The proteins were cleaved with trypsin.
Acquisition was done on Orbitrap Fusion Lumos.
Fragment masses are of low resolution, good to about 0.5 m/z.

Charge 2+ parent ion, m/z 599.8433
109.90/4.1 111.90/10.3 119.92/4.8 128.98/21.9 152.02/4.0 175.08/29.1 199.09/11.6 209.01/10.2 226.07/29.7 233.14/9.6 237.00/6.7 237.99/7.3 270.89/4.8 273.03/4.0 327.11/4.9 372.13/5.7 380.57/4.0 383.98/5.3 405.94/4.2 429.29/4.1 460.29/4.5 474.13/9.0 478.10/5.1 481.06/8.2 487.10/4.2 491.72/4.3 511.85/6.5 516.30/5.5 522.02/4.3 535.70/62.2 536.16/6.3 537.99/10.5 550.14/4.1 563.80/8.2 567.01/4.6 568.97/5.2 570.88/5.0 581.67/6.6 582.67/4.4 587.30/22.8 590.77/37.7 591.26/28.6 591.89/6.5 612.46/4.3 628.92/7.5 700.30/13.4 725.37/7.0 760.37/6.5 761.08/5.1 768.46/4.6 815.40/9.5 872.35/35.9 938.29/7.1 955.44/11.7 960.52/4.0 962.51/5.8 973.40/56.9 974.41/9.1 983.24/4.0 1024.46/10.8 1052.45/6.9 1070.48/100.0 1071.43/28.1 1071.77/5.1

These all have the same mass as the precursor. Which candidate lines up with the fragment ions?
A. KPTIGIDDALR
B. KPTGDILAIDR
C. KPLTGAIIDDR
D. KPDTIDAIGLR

Best fit: B

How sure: high
Labelled peaks: 175.08: y1, 209.01: b2-NH3, 226.07: b2, 273.03: y2-NH3, 327.11: b3, 474.13: y4, 481.06: b5-H2O, 535.70: y10++, 587.30: y5, 590.77: parent-H2O++, 700.30: y6, 725.37: b7, 815.40: y7, 872.35: y8, 955.44: y9-H2O, 973.40: y9, 974.41: y9 isotope, 1024.46: b10, 1052.45: y10-H2O, 1070.48: y10, 1071.43: y10 isotope